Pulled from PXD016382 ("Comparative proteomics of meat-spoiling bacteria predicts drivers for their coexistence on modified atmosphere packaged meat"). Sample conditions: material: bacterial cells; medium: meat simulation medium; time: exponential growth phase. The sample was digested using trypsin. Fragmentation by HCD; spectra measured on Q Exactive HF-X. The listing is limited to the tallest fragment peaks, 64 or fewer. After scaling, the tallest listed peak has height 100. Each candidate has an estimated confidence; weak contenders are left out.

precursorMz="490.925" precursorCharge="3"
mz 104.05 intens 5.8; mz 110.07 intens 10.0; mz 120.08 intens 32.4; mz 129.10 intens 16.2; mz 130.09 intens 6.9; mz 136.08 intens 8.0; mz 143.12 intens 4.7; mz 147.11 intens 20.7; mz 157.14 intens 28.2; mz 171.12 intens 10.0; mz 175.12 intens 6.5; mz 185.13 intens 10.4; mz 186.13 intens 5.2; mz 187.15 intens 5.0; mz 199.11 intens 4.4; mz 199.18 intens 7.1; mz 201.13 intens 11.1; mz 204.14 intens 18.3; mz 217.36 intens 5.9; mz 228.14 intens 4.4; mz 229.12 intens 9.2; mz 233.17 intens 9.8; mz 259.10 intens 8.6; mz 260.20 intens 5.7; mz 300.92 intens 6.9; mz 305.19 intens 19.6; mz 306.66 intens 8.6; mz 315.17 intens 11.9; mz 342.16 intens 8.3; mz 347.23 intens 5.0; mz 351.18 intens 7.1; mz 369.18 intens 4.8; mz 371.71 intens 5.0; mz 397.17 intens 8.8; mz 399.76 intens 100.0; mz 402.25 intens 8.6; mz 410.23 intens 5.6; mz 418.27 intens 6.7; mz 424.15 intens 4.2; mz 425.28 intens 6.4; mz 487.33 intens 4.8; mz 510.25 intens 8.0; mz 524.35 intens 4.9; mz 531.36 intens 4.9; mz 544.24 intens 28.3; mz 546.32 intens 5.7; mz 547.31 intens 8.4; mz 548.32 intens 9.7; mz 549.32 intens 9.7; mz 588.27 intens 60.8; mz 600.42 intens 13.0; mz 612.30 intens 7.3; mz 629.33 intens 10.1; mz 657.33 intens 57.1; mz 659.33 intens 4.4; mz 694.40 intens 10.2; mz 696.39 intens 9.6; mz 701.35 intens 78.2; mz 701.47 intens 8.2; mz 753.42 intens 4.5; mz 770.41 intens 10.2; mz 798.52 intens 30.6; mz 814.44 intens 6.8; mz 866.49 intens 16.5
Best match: FGHMALIIN[Ammonia-loss]GETGK
Match probability: 0.70
Other possibilities: none
Precursor neutral mass: 1469.753 Da
Fragment matches: 104.05 [immonium M] | 110.07 [immonium H] | 120.08 [immonium F] | 129.10 [y1-H2O] | 130.09 [y1-NH3] | 147.11 [y1] | 157.14 [internal AL-CO] | 185.13 [internal AL] | 186.13 [y2-H2O] | 204.14 [y2] | 305.19 [y3] | 342.16 [b3] | 351.18 [y7^2] | 397.17 [internal IN[Ammonia-loss]GE] | 544.24 [b5] | 588.27 [y6] | 629.33 [a6] | 657.33 [b6] | 701.35 [y7] | 770.41 [b7] | 814.44 [y8]